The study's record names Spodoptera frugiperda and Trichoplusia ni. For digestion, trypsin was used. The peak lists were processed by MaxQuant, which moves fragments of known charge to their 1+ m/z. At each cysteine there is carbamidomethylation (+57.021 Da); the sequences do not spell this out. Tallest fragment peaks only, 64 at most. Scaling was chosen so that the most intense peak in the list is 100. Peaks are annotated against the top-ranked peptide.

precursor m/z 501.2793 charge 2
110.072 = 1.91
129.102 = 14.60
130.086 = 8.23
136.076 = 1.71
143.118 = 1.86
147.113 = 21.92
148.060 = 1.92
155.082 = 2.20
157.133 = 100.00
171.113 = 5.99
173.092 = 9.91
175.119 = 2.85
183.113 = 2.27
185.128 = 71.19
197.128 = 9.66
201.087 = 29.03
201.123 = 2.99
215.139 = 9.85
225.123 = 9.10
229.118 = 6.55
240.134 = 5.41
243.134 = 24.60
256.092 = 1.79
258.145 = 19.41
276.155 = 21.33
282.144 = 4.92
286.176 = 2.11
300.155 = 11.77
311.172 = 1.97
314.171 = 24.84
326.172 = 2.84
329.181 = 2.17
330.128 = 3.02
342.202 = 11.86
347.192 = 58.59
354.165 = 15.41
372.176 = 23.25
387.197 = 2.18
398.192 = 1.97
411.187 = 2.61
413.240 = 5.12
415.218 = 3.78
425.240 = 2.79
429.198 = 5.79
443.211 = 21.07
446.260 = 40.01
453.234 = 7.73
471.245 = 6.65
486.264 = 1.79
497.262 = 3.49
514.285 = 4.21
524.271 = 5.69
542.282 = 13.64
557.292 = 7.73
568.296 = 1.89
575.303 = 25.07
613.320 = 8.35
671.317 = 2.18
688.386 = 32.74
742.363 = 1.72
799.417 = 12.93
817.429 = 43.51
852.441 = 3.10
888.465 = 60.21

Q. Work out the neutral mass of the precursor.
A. 1000.544 Da, which is the difference m/z − 1.00728 multiplied by 2.

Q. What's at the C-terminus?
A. K, lysine.

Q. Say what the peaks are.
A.
m/z 147.113: y(1)
m/z 276.155: y(2)
m/z 347.192: y(3)
m/z 446.260: y(4)
m/z 575.303: y(5)
m/z 688.386: y(6)
m/z 817.429: y(7)
m/z 888.465: y(8)
m/z 185.128: b(2)
m/z 314.171: b(3)
m/z 129.102: y(1)-H2O
m/z 130.086: y(1)-NH3
m/z 258.145: y(2)-H2O
m/z 329.181: y(3)-H2O
m/z 557.292: y(5)-H2O
m/z 799.417: y(7)-H2O
m/z 157.133: a(2)
m/z 286.176: a(3)
m/z 143.118: int(VA-CO)
m/z 171.113: int(VA)
m/z 173.092: int(AE-CO)
m/z 201.087: int(AE)
m/z 201.123: int(EV-CO)
m/z 215.139: int(EL-CO)
m/z 225.123: int(EL-H2O)
m/z 229.118: int(EV)
m/z 243.134: int(EL)
m/z 282.144: int(EVA-H2O)
m/z 300.155: int(EVA)
m/z 342.202: int(LEV)
m/z 354.165: int(ELE-H2O)
m/z 372.176: int(ELE)
m/z 413.240: int(LEVA)
m/z 429.198: int(EVAE)
m/z 443.211: int(AELE)
m/z 471.245: int(ELEV)

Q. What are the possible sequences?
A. IAELEVAEK (0.99)